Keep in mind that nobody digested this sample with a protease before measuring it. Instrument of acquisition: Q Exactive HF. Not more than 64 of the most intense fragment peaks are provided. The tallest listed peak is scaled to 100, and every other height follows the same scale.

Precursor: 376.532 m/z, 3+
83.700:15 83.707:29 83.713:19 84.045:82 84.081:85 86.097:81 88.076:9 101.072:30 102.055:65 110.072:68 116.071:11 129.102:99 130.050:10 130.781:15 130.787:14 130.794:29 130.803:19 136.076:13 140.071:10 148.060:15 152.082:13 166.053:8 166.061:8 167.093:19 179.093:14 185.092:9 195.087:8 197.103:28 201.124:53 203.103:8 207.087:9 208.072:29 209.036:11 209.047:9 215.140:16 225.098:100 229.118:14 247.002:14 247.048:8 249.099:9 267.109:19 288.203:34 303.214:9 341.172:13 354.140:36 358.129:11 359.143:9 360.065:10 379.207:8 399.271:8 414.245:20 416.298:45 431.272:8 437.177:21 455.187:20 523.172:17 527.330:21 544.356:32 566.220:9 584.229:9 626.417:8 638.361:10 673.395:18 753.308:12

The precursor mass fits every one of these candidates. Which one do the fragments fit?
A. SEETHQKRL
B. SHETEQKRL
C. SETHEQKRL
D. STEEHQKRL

Chosen: B (SHETEQKRL).

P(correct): 0.99
Explained peaks: [(288.203, "y2"), (416.298, "y3"), (544.356, "y4"), (673.395, "y5"), (225.098, "b2"), (354.140, "b3"), (455.187, "b4"), (584.229, "b5"), (399.271, "y3-NH3"), (527.330, "y4-NH3"), (207.087, "b2-H2O"), (437.177, "b4-H2O"), (566.220, "b5-H2O"), (197.103, "a2"), (84.045, "imm. E-H2O"), (84.081, "imm. K-NH3"), (86.097, "imm. L/I"), (101.072, "imm. Q"), (102.055, "imm. E"), (110.072, "imm. H")]